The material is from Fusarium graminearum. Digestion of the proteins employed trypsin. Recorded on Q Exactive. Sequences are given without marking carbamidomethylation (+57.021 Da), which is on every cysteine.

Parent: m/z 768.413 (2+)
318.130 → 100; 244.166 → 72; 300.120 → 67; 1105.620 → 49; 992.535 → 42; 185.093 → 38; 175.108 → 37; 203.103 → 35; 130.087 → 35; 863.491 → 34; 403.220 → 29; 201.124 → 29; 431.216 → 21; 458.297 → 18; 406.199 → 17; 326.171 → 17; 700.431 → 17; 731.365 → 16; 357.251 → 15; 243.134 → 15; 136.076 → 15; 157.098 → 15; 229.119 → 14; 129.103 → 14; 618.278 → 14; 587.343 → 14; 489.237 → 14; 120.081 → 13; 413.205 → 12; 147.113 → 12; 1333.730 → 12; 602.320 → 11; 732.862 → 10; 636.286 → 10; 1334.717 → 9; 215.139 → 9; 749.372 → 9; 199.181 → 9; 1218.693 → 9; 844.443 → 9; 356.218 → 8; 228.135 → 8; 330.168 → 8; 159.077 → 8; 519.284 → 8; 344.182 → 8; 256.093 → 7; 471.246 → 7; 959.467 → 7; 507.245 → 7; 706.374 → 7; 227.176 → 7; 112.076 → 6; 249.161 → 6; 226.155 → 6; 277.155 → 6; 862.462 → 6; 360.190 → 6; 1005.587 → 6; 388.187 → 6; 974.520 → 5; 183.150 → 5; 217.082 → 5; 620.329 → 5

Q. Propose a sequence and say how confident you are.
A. TTDILEYIETLPK
Confidence in the match: very high

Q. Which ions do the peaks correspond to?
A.
m/z 147.113: y1
m/z 244.166: y2
m/z 357.251: y3
m/z 458.297: y4
m/z 587.343: y5
m/z 700.431: y6
m/z 863.491: y7
m/z 992.535: y8
m/z 1105.620: y9
m/z 1218.693: y10
m/z 1333.730: y11
m/z 203.103: b2
m/z 318.130: b3
m/z 431.216: b4
m/z 129.103: y1-H2O
m/z 130.087: y1-NH3
m/z 226.155: y2-H2O
m/z 974.520: y8-H2O
m/z 185.093: b2-H2O
m/z 300.120: b3-H2O
m/z 413.205: b4-H2O
m/z 175.108: a2
m/z 403.220: a4
m/z 199.181: internal IL-CO
m/z 201.124: internal DI-CO
m/z 215.139: internal TL
m/z 217.082: internal TD
m/z 227.176: internal IL
m/z 229.119: internal DI
m/z 243.134: internal LE
m/z 249.161: internal YI-CO
m/z 277.155: internal YI
m/z 326.171: internal IET-H2O
m/z 330.168: internal TDI
m/z 344.182: internal IET
m/z 356.218: internal ILE
m/z 388.187: internal LEY-H2O
m/z 406.199: internal LEY
m/z 471.246: internal DILE
m/z 507.245: internal YIET
m/z 519.284: internal ILEY
m/z 136.076: imm Y

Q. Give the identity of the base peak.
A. m/z 318.130 corresponds to b3, i.e. the first 3 residues (TTD), charge 1+.

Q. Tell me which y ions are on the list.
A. y1, y2, y3, y4, y5, y6, y7, y8, y9, y10 and y11.